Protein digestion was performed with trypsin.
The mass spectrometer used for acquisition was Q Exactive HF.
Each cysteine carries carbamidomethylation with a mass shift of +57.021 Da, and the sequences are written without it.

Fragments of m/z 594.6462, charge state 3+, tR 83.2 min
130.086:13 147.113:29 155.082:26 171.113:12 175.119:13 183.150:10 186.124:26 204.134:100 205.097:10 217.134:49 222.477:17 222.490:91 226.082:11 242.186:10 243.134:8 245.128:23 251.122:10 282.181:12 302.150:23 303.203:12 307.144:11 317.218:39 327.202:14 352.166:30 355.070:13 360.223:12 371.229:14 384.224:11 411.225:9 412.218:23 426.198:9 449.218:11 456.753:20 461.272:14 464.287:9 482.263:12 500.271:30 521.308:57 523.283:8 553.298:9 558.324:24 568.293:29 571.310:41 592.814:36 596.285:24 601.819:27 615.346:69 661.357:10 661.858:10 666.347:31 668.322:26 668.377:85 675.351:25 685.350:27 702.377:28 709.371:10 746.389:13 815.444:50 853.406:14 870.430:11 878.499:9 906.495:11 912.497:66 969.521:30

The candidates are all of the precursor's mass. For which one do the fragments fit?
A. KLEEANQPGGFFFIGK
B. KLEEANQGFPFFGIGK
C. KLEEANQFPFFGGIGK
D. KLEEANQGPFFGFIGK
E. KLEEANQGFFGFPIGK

Answer: D
Per candidate, the matched b and y ions number 11 for A, 14 for B, 9 for C, 16 for D and 12 for E.

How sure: 99%
Assigned peaks:
mz,ion
147.113,y1
204.134,y2
317.218,y3
464.287,y4
521.308,y5
668.377,y6
815.444,y7
912.497,y8
456.753,y8++
969.521,y9
242.186,b2
371.229,b3
500.271,b4
571.310,b5
685.350,b6
870.430,b8
130.086,y1-NH3
186.124,y2-H2O
482.263,b4-H2O
553.298,b5-H2O
668.322,b6-NH3
853.406,b8-NH3
155.082,internal-GP
171.113,internal-IG
205.097,internal-FG
217.134,internal-PF-CO
243.134,internal-LE
245.128,internal-PF
302.150,internal-GPF
352.166,internal-FFG
449.218,internal-GPFF
596.285,internal-PFFGF
709.371,internal-PFFGFI